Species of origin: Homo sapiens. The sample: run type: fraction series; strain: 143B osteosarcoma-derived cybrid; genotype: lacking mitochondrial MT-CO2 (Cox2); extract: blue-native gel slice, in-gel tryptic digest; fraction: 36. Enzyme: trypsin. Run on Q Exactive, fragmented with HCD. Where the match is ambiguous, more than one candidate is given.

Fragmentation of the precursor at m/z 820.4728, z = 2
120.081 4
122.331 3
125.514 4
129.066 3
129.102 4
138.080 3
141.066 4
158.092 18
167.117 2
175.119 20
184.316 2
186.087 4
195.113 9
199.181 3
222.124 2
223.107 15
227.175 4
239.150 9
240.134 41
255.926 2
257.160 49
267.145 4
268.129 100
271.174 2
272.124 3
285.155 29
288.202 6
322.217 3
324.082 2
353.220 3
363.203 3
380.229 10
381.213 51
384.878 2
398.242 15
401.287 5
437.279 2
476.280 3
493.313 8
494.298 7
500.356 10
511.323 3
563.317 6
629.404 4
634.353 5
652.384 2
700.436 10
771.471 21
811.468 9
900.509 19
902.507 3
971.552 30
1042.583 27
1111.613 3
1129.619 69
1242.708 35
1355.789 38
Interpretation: unidentified
Precursor neutral mass: 1638.931 Da